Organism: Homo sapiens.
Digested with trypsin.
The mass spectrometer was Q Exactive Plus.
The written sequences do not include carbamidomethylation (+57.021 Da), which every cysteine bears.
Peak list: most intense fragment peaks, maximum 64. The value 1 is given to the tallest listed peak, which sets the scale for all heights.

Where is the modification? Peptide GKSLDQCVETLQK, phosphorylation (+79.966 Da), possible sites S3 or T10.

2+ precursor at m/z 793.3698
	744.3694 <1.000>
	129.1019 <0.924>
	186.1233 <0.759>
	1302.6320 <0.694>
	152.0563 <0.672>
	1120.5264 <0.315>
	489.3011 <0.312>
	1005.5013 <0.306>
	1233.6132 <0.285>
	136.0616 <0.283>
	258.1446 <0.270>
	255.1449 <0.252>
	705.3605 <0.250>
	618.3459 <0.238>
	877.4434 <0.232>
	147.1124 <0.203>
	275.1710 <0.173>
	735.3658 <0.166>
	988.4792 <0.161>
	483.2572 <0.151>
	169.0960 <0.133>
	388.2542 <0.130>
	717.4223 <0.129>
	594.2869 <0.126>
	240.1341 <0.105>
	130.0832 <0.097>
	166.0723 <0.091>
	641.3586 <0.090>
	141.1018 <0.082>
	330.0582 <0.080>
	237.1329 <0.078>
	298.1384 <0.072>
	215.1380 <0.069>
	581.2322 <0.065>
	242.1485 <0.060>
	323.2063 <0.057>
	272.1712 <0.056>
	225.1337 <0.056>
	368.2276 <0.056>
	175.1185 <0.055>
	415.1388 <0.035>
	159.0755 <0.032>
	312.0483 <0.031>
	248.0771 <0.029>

S3, not T10, is consistent with y4 at 489.3011, y8 at 1005.5013 and y9 at 1120.5264. The answer is S3, corresponding to GKS(ph)LDQCVETLQK.

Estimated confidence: secure
Identified fragments: [(129.10, "y1-18"), (147.11, "y1"), (169.10, "b2-17"), (186.12, "b2"), (215.14, "internal TL"), (242.15, "internal LQ"), (255.14, "b3-98"), (258.14, "y2-17"), (275.17, "y2"), (368.23, "b4-98"), (388.25, "y3"), (483.26, "b5-98"), (489.30, "y4"), (581.23, "b5"), (618.35, "y5"), (877.44, "y7"), (988.48, "y8-17"), (1005.50, "y8"), (1120.53, "y9"), (1233.61, "y10"), (1302.63, "y11-98")]